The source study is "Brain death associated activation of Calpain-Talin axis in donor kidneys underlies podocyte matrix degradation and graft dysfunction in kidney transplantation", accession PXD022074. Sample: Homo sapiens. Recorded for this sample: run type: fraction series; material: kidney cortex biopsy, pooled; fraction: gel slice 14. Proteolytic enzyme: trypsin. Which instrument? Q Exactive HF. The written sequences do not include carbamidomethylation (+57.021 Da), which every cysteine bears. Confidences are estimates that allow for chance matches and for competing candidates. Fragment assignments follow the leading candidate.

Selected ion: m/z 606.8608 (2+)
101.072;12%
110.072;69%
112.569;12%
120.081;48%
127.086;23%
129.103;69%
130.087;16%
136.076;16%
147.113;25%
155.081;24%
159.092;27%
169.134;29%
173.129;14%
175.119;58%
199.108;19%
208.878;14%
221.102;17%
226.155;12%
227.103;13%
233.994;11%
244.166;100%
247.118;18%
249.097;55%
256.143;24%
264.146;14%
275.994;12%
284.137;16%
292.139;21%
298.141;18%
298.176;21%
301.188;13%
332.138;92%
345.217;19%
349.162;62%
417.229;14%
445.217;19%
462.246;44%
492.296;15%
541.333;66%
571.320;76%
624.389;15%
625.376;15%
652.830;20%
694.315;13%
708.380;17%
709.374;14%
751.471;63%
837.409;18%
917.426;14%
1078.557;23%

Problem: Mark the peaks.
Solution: y1+ at 147.113, y2+ at 244.166, y3+ at 345.217, y5+ at 541.333, y7+ at 751.471, b1+ at 155.081, b2+ at 292.139, b3+ at 349.162, b4+ at 462.246, y1-H2O+ at 129.103, y1-NH3+ at 130.087, y2-H2O+ at 226.155, b3-NH3+ at 332.138, b4-NH3+ at 445.217, a1+ at 127.086, a2+ at 264.146, int. TP at 199.108, int. PVT at 298.176, Q immonium at 101.072, H immonium at 110.072

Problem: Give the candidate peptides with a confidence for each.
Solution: (+26)-QHGIPIPVTPK
Certainty: 90%